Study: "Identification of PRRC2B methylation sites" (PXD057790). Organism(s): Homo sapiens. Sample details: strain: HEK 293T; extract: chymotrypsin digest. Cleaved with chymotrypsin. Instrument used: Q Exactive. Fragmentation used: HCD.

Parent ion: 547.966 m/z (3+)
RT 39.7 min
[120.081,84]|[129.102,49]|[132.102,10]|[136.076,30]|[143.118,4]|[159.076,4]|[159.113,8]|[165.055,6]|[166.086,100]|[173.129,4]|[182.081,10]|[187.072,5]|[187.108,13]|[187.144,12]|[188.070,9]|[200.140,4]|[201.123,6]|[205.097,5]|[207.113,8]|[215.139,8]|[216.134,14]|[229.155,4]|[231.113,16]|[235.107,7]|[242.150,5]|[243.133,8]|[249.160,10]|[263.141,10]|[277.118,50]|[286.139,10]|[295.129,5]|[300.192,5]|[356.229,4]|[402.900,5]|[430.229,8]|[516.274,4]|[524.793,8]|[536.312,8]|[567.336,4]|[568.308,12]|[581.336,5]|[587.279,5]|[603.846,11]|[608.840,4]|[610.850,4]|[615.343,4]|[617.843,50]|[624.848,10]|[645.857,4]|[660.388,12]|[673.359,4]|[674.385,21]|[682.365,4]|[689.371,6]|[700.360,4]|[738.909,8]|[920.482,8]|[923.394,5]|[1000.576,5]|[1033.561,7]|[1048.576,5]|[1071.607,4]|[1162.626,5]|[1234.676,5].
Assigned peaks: y1 (166.086), Imm-F (120.081), y2-H2O (277.118), b12^2 (617.843), Imm-Y (136.076), b13^2 (674.385), internal SK (216.134), b2 (187.108), a2 (159.113), b14^2 (738.909), internal IE (243.133), internal AY-CO (207.113), internal IE-CO (215.139), b4 (430.229), b11^2 (536.312), internal AY (235.107), internal GIA (242.150), b12 (1234.676), b10 (1000.576), y2 (295.129), b11 (1071.607), b6 (615.343), b12-H2O^2 (608.840)
Assignment: VSKDGKSKGIAYIEF (99%)
PTMs: none | Elemental formula: C75H120N18O23 | Calculated monoisotopic mass: 1640.8774 Da | Intensity explained: 59% | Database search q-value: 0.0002 | Source protein: Nucleolin (NCL, P19338) | Position in protein: 422-436 | Organism: Homo sapiens | Neutral mass: 1640.876 Da